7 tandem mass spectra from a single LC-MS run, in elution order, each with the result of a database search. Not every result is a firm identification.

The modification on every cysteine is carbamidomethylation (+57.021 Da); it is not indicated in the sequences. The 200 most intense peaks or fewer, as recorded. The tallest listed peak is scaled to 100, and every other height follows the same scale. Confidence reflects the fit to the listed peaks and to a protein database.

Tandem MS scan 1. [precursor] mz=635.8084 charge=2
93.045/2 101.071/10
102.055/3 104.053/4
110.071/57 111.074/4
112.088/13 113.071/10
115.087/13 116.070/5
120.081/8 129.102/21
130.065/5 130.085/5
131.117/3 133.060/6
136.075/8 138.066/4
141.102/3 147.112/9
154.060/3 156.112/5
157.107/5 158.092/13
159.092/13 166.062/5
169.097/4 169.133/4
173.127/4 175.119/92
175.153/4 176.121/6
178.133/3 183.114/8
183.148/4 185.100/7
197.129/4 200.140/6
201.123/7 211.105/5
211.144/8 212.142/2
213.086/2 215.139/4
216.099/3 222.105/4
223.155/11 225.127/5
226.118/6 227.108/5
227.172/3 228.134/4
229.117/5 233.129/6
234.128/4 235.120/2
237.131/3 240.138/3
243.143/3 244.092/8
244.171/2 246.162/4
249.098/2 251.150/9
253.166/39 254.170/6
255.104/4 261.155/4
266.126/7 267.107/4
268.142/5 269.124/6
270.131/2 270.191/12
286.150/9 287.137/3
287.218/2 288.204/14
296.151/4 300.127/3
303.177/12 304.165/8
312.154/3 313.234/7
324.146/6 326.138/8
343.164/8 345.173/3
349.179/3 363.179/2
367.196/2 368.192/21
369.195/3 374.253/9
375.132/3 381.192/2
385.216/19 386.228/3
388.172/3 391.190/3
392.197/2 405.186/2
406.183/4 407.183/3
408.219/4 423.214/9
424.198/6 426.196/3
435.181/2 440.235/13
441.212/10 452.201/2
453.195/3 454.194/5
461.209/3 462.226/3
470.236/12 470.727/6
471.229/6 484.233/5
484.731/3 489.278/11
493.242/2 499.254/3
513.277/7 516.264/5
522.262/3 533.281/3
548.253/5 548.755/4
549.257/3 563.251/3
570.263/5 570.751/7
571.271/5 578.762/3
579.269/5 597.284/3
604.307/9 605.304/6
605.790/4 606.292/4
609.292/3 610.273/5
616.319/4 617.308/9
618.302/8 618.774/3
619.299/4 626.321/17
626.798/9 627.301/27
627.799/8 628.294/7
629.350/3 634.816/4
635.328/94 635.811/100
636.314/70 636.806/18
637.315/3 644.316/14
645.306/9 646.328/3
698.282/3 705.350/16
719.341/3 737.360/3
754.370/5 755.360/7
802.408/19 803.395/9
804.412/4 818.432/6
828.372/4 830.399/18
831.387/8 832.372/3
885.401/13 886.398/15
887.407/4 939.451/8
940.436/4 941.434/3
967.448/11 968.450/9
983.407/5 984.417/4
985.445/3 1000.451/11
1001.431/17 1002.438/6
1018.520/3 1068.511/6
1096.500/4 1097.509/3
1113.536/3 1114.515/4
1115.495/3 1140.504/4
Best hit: IRDMQWHQ[+0.9840]R (fairly high, 95%)
Modifications: deamidation on Q8; Intensity explained: 48%
Annotated peaks:
- prec²⁺, 635.811
- y1, 175.119
- prec²⁺ M+1, 636.314
- Imm-H, 110.071
- b2-NH3, 253.166
- y4, 627.301
- b3-NH3, 368.192
- a6, 802.408
- b3, 385.216
- b6, 830.399
- b5-H2O, 626.321
- y7, 1001.431
- y6, 886.398
- b5, 644.316
- Imm-W, 159.092
- Imm-R-NH3, 112.088
- y1-NH3, 158.092
- b2, 270.191
- b7, 967.448
- y3, 441.212
- Imm-Q, 101.071
- y2-H2O, 286.150
- prec-H2O²⁺, 626.798
- b7 M+1, 968.450
- y2, 304.165
- y8-NH3²⁺, 570.751
- y5, 755.360
- a8, 1068.511
- y3-NH3, 424.198
- y1 M+1, 176.121
- internal WH, 324.146
- y7 M+1, 1002.438
- b2-NH3 M+1, 254.170
- y1-H2O, 157.107
- y4-NH3, 610.273
- y8-H2O²⁺, 570.263
- y7-H2O, 983.407
- b4, 516.264
- y8²⁺, 579.269
- b7²⁺, 484.233
- b8, 1096.500
- y6 M+1, 887.407
- Imm-M, 104.053
- y8-NH3, 1140.504
- Imm-H M+1, 111.074
- internal HQ[+0.9840], 267.107
- y7-H2O M+1, 984.417
- internal WH-CO, 296.151
- y4-H2O, 609.292
- internal DMQ, 375.132
- b3-NH3 M+1, 369.195
- b8 M+1, 1097.509
- b7²⁺ M+1, 484.731
- y2-NH3, 287.137
- internal QWH, 452.201

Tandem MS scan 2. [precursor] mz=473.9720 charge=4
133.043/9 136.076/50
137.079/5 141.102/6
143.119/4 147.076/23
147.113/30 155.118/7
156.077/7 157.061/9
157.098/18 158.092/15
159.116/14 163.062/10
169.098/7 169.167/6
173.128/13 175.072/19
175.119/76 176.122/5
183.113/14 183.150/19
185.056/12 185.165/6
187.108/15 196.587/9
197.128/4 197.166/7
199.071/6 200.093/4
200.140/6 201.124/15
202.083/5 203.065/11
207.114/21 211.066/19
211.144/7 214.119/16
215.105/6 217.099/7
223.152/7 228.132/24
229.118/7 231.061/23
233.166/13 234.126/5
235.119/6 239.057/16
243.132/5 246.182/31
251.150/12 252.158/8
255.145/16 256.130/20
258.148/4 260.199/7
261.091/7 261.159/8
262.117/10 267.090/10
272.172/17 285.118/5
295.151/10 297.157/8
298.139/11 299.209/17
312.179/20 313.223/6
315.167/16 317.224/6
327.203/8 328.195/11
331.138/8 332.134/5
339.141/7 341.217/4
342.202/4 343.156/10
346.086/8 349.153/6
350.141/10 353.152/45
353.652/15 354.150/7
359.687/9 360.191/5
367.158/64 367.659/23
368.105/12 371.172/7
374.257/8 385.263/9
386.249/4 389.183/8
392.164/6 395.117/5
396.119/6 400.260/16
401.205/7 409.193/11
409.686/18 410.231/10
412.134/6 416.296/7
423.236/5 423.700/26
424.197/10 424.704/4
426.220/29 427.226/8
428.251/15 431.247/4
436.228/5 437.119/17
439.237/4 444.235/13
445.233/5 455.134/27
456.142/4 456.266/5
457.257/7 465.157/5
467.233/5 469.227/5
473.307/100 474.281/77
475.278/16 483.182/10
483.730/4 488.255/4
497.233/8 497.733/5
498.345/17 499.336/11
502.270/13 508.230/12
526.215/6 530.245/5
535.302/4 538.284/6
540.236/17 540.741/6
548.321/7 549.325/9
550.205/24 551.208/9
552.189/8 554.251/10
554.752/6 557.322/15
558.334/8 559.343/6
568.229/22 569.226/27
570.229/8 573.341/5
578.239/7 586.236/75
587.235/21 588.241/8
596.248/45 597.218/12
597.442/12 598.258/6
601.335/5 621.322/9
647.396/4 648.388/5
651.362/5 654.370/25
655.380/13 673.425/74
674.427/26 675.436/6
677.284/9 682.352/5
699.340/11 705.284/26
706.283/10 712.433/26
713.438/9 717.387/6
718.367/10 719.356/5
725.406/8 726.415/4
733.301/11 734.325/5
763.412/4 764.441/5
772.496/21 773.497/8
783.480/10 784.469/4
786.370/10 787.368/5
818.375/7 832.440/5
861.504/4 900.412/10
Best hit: M[+15.9949]HE[-18.0106]SLHLFNSICNHR (low, 45%) or M[+15.9949]HES[-18.0106]LHLFNSICNHR (very low, 35%) or something else (very low, 20%)
The site of the modification is ambiguous.
Annotated peaks under the best match:
- y1, 175.119
- b6²⁺, 367.158
- b5, 596.248
- y3, 426.220
- y4-NH3, 569.226
- b7²⁺, 423.700
- b6²⁺ M+1, 367.659
- y2, 312.179
- internal NSI, 315.167
- y1-NH3, 158.092
- b6, 733.301
- y3-NH3, 409.193
- y5, 699.340
- b2-H2O, 267.090
- y6, 786.370
- y2-NH3, 295.151
- y7, 900.412
- b9²⁺, 554.251
- Imm-C(cam), 133.043
- y4-NH3 M+1, 570.229
- internal NSI-H2O, 297.157
- b8²⁺, 497.233
- internal FNS-H2O, 331.138
- y3 M+1, 427.226
- b5-H2O, 578.239
- b9²⁺ M+1, 554.752
- internal FNS, 349.153
- y4-NH3²⁺, 285.118
- y1 M+1, 176.122
- y6 M+1, 787.368
- b12²⁺, 734.325
- b8²⁺ M+1, 497.733
- b3-CH4SO, 332.134
- b4-H2O, 465.157

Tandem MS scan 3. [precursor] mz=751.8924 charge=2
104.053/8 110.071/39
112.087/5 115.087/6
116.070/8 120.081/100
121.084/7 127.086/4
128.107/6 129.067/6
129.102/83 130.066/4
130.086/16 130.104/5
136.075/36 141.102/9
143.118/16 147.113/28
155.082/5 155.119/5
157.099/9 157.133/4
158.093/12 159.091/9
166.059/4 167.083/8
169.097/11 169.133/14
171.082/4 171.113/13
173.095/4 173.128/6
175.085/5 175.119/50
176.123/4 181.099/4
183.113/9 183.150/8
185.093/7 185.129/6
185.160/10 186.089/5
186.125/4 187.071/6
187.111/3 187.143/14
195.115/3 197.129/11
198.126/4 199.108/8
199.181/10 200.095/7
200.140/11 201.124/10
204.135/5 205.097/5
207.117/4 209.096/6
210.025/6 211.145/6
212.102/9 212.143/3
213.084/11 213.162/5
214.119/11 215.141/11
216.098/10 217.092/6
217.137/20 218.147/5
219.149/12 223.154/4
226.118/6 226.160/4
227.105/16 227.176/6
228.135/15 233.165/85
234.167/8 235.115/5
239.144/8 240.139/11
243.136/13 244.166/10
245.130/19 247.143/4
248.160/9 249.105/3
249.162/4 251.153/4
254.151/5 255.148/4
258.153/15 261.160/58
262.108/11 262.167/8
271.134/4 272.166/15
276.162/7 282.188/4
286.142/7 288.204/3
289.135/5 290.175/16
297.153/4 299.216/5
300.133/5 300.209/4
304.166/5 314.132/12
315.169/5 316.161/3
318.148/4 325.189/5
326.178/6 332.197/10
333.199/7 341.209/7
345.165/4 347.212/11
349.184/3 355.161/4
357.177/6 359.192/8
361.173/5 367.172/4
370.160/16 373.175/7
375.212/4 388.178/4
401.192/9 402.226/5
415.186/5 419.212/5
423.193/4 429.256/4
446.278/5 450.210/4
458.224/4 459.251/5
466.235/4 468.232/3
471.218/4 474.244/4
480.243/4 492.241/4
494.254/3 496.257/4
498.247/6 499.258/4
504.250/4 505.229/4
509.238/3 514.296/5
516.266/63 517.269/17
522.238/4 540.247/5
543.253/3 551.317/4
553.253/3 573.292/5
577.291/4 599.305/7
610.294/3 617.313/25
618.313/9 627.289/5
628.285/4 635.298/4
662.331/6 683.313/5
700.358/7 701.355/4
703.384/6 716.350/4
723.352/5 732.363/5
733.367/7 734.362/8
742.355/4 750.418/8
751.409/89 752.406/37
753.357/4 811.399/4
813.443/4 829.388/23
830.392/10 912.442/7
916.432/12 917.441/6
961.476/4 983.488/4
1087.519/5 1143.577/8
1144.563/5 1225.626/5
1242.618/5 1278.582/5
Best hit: IFVGGLSPDTPEE[+14.0157]K (fairly high, 90%)
Modifications: methylation on E13; Intensity explained: 34%
Annotated peaks:
- Imm-F, 120.081
- a2, 233.165
- y1-H2O, 129.102
- y4, 516.266
- b2, 261.160
- y1, 147.113
- y5, 617.313
- y7, 829.388
- y4 M+1, 517.269
- y1-NH3, 130.086
- internal PEE[+14.0157], 370.160
- y2, 290.175
- internal GGL, 228.135
- y8, 916.432
- internal PDT, 314.132
- internal VGG, 214.119
- y7 M+1, 830.392
- y5 M+1, 618.313
- a2 M+1, 234.167
- y5-H2O, 599.305
- Imm-F M+1, 121.084
- y4-H2O, 498.247
- y8 M+1, 917.441
- y3, 419.212
- internal GGLS, 315.169
- y1-H2O M+1, 130.104
- internal FVG, 304.166
- y12, 1242.618
- y8-NH3²⁺, 450.210

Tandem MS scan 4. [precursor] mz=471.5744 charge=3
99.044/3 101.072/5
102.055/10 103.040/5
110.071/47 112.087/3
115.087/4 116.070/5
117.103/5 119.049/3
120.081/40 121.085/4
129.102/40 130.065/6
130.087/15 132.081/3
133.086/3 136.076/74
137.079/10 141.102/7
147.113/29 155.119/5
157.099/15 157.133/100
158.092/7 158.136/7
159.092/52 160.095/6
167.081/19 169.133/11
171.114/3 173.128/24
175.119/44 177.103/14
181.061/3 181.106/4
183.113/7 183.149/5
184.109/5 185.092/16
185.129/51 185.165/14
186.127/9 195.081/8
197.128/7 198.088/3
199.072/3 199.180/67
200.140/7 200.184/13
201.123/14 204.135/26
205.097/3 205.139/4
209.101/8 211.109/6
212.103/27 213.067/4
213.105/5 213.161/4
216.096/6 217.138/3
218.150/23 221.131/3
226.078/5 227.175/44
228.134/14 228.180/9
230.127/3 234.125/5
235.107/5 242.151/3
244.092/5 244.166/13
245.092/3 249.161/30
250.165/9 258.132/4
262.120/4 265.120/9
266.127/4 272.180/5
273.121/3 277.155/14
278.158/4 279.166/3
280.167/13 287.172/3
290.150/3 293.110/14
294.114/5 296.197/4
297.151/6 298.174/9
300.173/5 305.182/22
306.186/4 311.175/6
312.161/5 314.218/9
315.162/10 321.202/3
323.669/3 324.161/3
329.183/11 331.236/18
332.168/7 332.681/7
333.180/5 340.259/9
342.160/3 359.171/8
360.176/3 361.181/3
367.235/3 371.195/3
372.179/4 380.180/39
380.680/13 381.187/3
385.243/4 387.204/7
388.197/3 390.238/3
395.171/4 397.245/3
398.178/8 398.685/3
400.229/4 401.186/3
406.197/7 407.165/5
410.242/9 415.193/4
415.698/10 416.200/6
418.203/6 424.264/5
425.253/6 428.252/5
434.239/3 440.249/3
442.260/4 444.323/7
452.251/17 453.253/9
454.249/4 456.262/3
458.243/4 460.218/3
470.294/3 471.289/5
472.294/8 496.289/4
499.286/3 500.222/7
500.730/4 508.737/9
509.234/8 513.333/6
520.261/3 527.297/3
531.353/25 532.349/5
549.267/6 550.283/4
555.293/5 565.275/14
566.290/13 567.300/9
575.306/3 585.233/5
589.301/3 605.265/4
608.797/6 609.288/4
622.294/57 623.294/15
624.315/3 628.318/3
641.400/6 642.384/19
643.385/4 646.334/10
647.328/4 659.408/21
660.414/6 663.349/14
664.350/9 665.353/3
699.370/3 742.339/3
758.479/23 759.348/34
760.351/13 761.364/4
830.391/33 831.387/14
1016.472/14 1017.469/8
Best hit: VPSLWAHGFQDR (high, 99%)
Modifications: none; Intensity explained: 28%
Annotated peaks:
- y5, 622.294
- Imm-W, 159.092
- Imm-H, 110.071
- y1, 175.119
- Imm-F, 120.081
- y6²⁺, 380.180
- y6, 759.348
- y7, 830.391
- y5 M+1, 623.294
- y7 M+1, 831.387
- y8, 1016.472
- y4, 565.275
- y6²⁺ M+1, 380.680
- y6 M+1, 760.351
- internal PSL-H2O, 280.167
- a2, 169.133
- y7²⁺, 415.698
- internal PSL, 298.174
- y8²⁺, 508.737
- y8 M+1, 1017.469
- y8²⁺ M+1, 509.234
- b7-H2O²⁺, 387.204
- y10³⁺, 406.197
- y1-NH3, 158.092
- y8-NH3²⁺, 500.222
- b2, 197.128
- y7²⁺ M+1, 416.200
- y3, 418.203
- y10²⁺, 608.797
- Imm-W M+1, 160.095
- Imm-Q, 101.072
- internal PSLWA, 555.293
- internal AHG, 266.127
- Imm-F M+1, 121.085
- y5-NH3, 605.265
- b4, 397.245
- y2-NH3, 273.121
- Imm-R-NH3, 112.087
- y2, 290.150

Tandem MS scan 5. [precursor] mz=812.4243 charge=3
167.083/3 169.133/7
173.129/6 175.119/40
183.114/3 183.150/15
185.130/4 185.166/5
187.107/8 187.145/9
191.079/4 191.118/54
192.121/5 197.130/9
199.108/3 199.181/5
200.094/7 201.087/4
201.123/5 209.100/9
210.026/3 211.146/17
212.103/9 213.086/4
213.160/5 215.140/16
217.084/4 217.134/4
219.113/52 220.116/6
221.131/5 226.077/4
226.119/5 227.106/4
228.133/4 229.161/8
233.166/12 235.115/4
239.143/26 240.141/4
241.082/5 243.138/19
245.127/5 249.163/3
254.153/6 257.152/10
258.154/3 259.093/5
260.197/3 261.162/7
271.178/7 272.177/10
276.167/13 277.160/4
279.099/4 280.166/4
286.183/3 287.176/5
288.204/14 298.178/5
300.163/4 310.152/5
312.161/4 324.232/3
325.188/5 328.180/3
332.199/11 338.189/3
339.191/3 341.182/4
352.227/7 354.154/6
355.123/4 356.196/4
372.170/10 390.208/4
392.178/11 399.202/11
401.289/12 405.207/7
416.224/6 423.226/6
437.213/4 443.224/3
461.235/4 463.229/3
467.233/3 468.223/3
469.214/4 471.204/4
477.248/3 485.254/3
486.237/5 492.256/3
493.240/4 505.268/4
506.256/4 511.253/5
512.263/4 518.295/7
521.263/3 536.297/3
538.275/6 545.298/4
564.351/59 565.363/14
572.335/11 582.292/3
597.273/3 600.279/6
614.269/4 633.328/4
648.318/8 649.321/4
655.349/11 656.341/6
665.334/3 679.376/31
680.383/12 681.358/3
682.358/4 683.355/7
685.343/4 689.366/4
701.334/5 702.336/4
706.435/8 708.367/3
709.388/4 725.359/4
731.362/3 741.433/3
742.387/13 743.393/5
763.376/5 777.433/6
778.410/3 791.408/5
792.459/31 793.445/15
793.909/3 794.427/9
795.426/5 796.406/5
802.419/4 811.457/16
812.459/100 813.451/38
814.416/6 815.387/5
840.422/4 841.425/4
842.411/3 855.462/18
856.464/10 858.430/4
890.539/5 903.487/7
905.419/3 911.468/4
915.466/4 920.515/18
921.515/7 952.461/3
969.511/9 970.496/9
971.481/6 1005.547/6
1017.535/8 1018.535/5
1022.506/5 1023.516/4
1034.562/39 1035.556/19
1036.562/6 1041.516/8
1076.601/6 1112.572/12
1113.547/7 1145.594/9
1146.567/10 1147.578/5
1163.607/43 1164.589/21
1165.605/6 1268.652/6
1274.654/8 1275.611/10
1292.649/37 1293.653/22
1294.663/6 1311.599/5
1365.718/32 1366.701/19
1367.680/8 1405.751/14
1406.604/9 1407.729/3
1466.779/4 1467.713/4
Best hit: [+42.0106]-LTLYDIAHTPGVAADLSHIETR (fairly high, 85%) or something else (very low, 15%)
Modifications: acetylation on the N-terminus; Intensity explained: 16%
Annotated peaks:
- y1, 175.119
- y13, 1365.718
- b2-H2O, 239.143
- y7, 855.462
- y6, 742.387
- y2, 276.167
- y10, 1112.572
- y5, 655.349
- b2, 257.152
- y7 M+1, 856.464
- y8, 970.496
- b8, 969.511
- y9, 1041.516
- b5, 648.318
- y4, 518.295
- b3-H2O, 352.227
- y13²⁺, 683.355
- y3, 405.207
- y12, 1268.652
- y6 M+1, 743.393
- y14, 1466.779
- y15²⁺, 802.419
- y9-H2O²⁺, 512.263
- y6-NH3, 725.359
- b5 M+1, 649.321
- y15-NH3²⁺, 793.909
- y2-H2O, 258.154
- y9²⁺, 521.263
- y5²⁺, 328.180
- b8²⁺, 485.254

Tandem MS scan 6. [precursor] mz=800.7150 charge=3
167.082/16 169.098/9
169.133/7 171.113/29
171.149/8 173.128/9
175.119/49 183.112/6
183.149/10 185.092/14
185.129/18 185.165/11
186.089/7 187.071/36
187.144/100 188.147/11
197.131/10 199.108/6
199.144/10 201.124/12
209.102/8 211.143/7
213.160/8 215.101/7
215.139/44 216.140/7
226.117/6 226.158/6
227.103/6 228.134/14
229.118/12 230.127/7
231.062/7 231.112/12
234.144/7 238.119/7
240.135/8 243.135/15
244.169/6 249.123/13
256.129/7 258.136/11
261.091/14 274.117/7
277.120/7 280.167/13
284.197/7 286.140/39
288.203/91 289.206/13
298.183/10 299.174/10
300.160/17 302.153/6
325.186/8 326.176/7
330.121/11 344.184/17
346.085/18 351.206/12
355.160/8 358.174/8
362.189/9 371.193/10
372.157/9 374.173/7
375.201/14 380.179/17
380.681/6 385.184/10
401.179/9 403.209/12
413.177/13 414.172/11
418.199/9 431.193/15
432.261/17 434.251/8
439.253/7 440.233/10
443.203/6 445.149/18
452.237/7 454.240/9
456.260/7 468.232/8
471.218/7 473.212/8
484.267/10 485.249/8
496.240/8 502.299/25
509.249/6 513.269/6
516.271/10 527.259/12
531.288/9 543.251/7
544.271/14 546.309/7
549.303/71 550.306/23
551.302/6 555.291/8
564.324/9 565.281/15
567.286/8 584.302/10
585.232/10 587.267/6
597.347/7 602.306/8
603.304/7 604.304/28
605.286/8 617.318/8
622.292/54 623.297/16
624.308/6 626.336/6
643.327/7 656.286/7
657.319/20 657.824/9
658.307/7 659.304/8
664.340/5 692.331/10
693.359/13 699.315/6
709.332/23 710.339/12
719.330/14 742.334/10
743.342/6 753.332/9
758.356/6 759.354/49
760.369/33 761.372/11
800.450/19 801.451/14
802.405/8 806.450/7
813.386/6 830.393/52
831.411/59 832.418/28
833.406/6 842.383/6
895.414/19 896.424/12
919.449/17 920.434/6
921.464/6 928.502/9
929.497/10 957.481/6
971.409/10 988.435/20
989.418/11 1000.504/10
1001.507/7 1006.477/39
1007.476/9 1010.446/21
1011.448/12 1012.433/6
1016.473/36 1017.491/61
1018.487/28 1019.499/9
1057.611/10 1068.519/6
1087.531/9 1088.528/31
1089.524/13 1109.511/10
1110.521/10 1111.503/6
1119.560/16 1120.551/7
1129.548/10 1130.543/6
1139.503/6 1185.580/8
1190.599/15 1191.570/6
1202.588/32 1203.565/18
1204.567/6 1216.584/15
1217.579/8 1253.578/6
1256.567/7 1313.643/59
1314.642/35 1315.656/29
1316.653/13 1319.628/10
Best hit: [+42.0106]-KMEIVDDDVPSLWAHGFQDR (fairly high, 90%)
Modifications: acetylation on the N-terminus; Intensity explained: 25%
Annotated peaks:
- y11, 1313.643
- y5, 622.292
- y7, 830.393
- y1, 175.119
- y6, 759.354
- y8, 1016.473
- y11 M+1, 1314.642
- b1, 171.113
- y11 M+2, 1315.656
- y11²⁺, 657.319
- b8, 988.435
- internal DDD, 346.085
- y6²⁺, 380.179
- y5 M+1, 623.297
- b3, 431.193
- y4, 565.281
- y10, 1216.584
- b4, 544.271
- y11 M+3, 1316.653
- b3-H2O, 413.177
- b4-NH3, 527.259
- b3-NH3, 414.172
- y9, 1129.548
- y6-NH3, 742.334
- b8-NH3, 971.409
- y3-NH3, 401.179
- y3, 418.199
- y11²⁺ M+1, 657.824
- y10 M+1, 1217.579
- internal PSLWA, 555.291
- internal MEI, 374.173
- b11-H2O, 1253.578
- b2, 302.153
- y9 M+1, 1130.543
- y6²⁺ M+1, 380.681
- y6-NH3 M+1, 743.342
- y16-NH3²⁺, 920.434

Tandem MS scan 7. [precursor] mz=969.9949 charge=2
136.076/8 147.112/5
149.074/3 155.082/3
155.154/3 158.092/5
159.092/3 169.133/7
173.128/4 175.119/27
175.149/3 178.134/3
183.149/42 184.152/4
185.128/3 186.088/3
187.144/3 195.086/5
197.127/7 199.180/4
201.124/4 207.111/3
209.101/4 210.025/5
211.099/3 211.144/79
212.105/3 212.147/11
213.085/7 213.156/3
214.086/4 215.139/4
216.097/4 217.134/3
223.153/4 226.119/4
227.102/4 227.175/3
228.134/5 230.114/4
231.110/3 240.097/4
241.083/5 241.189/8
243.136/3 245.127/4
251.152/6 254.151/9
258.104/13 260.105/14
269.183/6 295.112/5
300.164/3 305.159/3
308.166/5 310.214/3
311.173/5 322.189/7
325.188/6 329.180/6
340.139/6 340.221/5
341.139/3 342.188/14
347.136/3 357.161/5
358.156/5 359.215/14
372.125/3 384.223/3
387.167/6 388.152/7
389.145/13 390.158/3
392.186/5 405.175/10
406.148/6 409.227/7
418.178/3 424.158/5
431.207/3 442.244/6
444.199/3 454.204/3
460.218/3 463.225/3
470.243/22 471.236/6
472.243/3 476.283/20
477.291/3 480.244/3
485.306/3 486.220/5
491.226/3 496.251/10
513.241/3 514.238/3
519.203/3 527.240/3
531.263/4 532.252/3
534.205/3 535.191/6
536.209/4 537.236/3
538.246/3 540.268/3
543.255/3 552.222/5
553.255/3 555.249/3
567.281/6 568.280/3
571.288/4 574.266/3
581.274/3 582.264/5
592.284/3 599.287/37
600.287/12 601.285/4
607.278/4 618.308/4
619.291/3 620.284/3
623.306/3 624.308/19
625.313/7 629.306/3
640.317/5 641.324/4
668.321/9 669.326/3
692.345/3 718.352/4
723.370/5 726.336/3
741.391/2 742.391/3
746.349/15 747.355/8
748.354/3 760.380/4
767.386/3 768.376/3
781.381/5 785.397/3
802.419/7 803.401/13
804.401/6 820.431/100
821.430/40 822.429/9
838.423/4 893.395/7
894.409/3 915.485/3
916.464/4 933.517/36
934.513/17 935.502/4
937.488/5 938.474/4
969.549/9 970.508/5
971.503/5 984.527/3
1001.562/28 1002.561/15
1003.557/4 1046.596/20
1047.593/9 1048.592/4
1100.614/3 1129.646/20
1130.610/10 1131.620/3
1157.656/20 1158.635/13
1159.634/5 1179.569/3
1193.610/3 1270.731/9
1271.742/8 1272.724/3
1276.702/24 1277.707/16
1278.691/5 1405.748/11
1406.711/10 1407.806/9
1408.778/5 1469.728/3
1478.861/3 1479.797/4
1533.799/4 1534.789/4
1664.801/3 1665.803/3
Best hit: [+26.0157]-LAMQEFM[+15.9949]ILPVGASSFR (fairly high, 90%)
Modifications: an acetaldehyde adduct on the N-terminus and oxidation on M7; Intensity explained: 53%
Annotated peaks:
- y8, 820.431
- b2, 211.144
- a2, 183.149
- y8 M+1, 821.430
- b5, 599.287
- y9, 933.517
- y1, 175.119
- y12-CH4SO, 1276.702
- b4, 470.243
- y10, 1046.596
- y6, 624.308
- y9 M+1, 934.513
- y12-CH4SO M+1, 1277.707
- b6, 746.349
- b3, 342.188
- internal MQ, 260.105
- y8-NH3, 803.401
- b5 M+1, 600.287
- b2 M+1, 212.147
- y13-CH4SO, 1405.748
- internal QEF, 405.175
- y4, 496.251
- y10 M+1, 1047.593
- y8 M+2, 822.429
- internal PVG, 254.151
- b6 M+1, 747.355
- internal PV, 197.127
- y8-H2O, 802.419
- b7, 893.395
- internal PV-CO, 169.133
- y3, 409.227
- y2, 322.189
- y6 M+1, 625.313
- internal PVGA, 325.188
- y8-NH3 M+1, 804.401
- y5, 567.281
- internal QEF-H2O, 387.167
- internal VGA, 228.134
- y7, 723.370
- b5-NH3, 582.264
- internal FM[+15.9949], 295.112
- y3-NH3, 392.186
- y1-NH3, 158.092
- b5 M+2, 601.285
- internal IL-CO, 199.180
- y6-NH3, 607.278
- y14-CH4SO, 1533.799
- y10 M+2, 1048.592
- a5, 571.288
- a2 M+1, 184.152
- y14-CH4SO M+1, 1534.789
- internal GAS, 216.097
- internal LPV, 310.214
- internal EFM[+15.9949]I, 537.236
- b6 M+2, 748.354
- internal IL, 227.175
- y13, 1469.728
- y2-NH3, 305.159
- y5 M+1, 568.280
- b5-H2O, 581.274

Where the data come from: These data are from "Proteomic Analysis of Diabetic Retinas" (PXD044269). Material from Mus musculus was analysed. The study asks how diabetes changes the retinal proteome and O-glycoproteome in mice. Retinas from streptozotocin-induced diabetic and vehicle-treated control mice were taken 12 weeks after injection and analysed by global GeLC-MS/MS proteomics, with a separate O-glycan enriched workflow. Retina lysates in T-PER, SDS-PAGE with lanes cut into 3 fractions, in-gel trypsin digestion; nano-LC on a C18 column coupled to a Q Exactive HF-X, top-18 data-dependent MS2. Experimental condition: strain: C57BL/6J; material: retina; extract: global proteome (no glycan enrichment). Protein cleavage by trypsin. Fragmentation = HCD.